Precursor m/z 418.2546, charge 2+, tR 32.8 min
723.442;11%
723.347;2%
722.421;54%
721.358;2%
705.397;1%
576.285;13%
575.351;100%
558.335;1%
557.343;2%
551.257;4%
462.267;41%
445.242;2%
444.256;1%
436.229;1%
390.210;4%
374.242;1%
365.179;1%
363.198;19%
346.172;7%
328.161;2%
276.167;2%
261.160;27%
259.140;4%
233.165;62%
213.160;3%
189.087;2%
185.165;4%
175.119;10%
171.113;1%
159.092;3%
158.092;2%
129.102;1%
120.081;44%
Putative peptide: IFLVSTR
P(correct): 0.99
Alternative assignments: none
Modifications: none
Chemical formula: C39H66N10O10
Monoisotopic mass: 834.4963 Da
Precursor error: -2.0 ppm
Explained intensity: 89%
Cleavages seen: 6 of 6
Protein: Lymphoid-specific helicase (HELLS, Q9NRZ9)
Location: 669-675
Organism: Homo sapiens
Measured neutral mass: 834.495 Da
Specificity: one end was not made by the enzyme
Order taken from the database: none
Fragment annotation: 175.119: y1 | 276.167: y2 | 363.198: y3 | 462.267: y4 | 575.351: y5 | 722.421: y6 | 261.160: b2 | 374.242: b3 | 158.092: y1-NH3 | 259.140: y2-NH3 | 346.172: y3-NH3 | 444.256: y4-H2O | 445.242: y4-NH3 | 557.343: y5-H2O | 705.397: y6-NH3 | 233.165: a2 | 185.165: internal-LV-CO | 189.087: internal-ST | 213.160: internal-LV | 120.081: Imm-F

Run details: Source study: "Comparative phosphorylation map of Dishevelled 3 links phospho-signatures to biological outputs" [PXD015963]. This one is from Homo sapiens. Recorded for this sample: strain: HEK293T; material: cells, anti-FLAG immunoprecipitate (DVL3 gel band); genotype: FLAG-DVL3 overexpression; treatment: TTBK2 co-expression; extract: unenriched digest. The protease used was trypsin. The mass spectrometer used was LTQ Orbitrap Elite, with HCD as the fragmentation method.